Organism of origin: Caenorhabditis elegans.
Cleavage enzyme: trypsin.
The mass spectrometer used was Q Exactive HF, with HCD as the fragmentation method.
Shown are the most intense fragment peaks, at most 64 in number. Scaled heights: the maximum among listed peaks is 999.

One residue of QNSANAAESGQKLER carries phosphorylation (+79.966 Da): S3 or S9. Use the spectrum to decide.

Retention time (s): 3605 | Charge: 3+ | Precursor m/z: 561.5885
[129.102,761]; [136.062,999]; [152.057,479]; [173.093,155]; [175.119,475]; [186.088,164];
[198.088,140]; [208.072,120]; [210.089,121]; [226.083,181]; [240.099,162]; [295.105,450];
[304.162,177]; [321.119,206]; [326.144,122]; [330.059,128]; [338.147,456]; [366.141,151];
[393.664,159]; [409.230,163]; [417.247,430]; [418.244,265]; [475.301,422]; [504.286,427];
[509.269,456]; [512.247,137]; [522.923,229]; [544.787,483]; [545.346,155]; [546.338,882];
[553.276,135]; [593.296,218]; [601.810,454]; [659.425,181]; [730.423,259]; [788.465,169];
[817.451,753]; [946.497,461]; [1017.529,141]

Fits S3, not S9: y(10)++ at 544.787, y(7) at 817.451 and y(8) at 946.497. The modified site is S3, giving QNS[Phospho]ANAAESGQKLER.

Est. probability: 99%
Fragment annotation: 175.119 y(1), 226.083 b(2)-NH3, 304.162 y(2), 409.230 y(7)++, 417.247 y(3), 509.269 y(9)++, 544.787 y(10)++, 545.346 y(4), 593.296 y(11)-NH3++, 601.810 y(11)++, 730.423 y(6), 817.451 y(7), 946.497 y(8), 1017.529 y(9)